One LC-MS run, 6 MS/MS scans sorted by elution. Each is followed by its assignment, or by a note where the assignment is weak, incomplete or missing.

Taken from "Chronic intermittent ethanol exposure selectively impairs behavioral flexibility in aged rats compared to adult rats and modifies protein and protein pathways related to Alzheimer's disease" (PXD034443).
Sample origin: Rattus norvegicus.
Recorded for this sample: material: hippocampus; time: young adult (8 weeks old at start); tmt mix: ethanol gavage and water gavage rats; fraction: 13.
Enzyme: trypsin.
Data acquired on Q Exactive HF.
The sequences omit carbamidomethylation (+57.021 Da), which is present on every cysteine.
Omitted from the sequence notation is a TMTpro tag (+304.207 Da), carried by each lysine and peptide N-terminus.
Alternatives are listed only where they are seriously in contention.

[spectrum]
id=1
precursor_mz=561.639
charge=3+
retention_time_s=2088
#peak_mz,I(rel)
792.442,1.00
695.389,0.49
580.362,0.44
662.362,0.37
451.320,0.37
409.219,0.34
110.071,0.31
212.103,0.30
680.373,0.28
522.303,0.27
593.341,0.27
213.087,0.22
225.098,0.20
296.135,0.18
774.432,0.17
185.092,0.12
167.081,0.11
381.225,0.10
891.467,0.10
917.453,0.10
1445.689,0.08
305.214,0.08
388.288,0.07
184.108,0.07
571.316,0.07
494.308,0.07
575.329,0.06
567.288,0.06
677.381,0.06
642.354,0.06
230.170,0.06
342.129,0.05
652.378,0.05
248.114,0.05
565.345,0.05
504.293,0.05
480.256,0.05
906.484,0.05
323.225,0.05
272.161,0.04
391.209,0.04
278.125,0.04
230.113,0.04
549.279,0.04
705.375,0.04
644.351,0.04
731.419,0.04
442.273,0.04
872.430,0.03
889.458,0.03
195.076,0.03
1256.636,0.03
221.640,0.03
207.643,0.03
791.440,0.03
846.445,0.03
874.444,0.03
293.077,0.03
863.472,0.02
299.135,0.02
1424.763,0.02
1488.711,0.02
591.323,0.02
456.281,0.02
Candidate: no peptide assigned

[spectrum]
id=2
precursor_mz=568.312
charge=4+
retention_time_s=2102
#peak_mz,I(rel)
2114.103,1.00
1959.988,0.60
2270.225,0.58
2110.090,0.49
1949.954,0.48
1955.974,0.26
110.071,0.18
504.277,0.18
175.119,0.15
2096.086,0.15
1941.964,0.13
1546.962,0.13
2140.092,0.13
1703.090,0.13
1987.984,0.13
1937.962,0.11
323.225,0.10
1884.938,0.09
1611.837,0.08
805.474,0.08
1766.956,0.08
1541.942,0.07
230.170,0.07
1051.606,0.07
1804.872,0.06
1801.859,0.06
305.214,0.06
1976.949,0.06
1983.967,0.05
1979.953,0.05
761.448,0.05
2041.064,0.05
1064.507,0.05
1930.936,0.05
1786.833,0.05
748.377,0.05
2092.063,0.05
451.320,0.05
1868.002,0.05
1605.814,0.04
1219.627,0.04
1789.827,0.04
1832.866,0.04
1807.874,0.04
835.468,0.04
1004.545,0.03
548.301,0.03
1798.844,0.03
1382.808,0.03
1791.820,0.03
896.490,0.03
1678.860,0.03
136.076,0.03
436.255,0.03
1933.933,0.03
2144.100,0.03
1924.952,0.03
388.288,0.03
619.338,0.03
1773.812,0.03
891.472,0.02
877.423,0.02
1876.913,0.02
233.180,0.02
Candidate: unassigned

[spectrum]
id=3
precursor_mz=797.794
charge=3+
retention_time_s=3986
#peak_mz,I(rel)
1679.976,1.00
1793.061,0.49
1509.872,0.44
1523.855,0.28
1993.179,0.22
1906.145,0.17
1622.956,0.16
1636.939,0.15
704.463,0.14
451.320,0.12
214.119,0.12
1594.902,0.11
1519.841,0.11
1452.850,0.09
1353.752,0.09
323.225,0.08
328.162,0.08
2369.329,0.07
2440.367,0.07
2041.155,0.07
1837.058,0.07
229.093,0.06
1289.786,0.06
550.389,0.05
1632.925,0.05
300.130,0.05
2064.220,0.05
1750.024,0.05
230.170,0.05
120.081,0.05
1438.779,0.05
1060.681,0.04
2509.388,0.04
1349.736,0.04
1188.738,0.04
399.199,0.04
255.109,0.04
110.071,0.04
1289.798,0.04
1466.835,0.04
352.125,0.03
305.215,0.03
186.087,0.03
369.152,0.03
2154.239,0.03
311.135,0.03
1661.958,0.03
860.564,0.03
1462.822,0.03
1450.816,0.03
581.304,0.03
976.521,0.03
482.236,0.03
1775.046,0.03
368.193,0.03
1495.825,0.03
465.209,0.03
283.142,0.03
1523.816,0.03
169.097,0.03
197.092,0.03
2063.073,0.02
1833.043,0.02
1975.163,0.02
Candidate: unknown

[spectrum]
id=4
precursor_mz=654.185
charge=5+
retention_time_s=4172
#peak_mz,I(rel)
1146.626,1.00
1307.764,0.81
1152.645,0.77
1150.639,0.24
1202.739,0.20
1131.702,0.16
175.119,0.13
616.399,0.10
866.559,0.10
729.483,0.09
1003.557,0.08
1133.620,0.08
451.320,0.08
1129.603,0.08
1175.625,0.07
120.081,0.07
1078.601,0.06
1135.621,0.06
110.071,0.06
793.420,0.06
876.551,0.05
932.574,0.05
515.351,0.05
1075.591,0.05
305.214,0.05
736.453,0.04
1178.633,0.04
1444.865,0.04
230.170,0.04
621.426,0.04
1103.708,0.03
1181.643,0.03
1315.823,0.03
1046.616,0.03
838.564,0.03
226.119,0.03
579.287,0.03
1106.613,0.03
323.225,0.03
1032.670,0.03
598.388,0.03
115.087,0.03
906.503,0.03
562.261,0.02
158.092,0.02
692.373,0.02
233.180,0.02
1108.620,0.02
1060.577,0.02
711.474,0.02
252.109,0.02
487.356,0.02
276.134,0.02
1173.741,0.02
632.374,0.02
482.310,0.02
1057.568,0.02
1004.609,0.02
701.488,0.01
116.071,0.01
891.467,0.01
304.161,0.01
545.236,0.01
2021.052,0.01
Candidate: none found

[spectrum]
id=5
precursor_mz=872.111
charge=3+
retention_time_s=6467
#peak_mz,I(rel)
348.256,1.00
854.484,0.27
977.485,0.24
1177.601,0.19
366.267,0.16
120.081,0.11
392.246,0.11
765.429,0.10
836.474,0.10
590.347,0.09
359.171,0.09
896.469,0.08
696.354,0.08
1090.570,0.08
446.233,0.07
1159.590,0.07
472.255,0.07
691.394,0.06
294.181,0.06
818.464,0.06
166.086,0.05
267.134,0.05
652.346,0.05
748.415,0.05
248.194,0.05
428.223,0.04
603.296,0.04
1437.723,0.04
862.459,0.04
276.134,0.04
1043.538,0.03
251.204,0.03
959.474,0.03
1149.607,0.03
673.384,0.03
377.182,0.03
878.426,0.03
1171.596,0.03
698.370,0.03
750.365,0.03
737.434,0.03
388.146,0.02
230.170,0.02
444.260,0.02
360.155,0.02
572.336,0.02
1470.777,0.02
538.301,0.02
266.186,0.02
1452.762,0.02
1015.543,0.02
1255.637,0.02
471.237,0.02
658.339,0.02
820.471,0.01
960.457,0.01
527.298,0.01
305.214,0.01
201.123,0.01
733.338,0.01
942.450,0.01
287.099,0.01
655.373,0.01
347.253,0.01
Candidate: none found

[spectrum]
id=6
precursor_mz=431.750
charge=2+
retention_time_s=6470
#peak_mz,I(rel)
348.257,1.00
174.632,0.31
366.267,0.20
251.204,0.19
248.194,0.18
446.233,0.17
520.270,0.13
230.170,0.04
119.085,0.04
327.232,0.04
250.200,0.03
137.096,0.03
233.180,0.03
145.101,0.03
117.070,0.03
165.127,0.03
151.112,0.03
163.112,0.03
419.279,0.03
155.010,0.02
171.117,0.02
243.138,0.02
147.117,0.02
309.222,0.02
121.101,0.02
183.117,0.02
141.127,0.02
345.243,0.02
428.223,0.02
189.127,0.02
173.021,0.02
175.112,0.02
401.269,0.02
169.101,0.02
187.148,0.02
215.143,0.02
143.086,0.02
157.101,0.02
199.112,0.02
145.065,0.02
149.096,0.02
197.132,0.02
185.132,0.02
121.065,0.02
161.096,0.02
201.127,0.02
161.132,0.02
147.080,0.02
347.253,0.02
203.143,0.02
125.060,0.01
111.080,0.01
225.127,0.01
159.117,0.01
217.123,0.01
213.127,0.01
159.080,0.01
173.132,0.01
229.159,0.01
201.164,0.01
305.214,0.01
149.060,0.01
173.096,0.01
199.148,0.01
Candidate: unassigned